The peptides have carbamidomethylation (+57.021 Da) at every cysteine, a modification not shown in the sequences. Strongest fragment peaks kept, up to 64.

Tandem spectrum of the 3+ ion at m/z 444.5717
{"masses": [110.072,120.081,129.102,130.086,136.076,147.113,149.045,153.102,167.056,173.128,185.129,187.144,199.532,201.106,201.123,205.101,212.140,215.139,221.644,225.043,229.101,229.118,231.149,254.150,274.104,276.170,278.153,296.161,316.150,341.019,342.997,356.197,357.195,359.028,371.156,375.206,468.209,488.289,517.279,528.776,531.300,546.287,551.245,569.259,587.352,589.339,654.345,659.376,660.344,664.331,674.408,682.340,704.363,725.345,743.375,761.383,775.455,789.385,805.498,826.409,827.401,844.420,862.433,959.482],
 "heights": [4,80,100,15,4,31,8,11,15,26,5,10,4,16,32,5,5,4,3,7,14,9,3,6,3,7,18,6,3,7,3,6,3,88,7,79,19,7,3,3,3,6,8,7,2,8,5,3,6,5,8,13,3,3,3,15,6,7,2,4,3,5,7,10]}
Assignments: immonium F = 120.081, y1-H2O = 129.102, y1-NH3 = 130.086, y1 = 147.113, internal TGD = 274.104, b2 = 276.170, y2 = 278.153, internal PPT = 296.161, b3-NH3 = 356.197, y3-H2O = 357.195, internal PTGD = 371.156, y3 = 375.206, internal PPTGD = 468.209, y4 = 488.289, y10(2+) = 528.776, internal PPTGDT = 569.259, y5 = 589.339, y6 = 704.363, b7 = 743.375, y7 = 761.383, b8-H2O = 826.409, b8-NH3 = 827.401, b8 = 844.420, y8 = 862.433, y9 = 959.482
Peptide call: FKPPTGDTLPMK - near certain
PTMs: none; Formula: C61H98N14O17S; Precursor error: -1.7 ppm; Bond coverage: 10 of 11; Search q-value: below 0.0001; From protein: Aconitate hydratase, mitochondrial (A0A3Q0KGR3); Protein positions: 518-529; Organism: Schistosoma mansoni; Measured neutral mass: 1330.693 Da

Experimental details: Species of origin: Schistosoma mansoni. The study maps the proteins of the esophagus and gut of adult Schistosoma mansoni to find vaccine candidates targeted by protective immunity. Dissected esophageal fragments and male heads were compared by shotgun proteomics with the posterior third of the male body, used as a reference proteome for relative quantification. Conditions of this sample: material: esophageal fragment; time: adult, 45 days after mouse infection. The proteins had been digested by trypsin.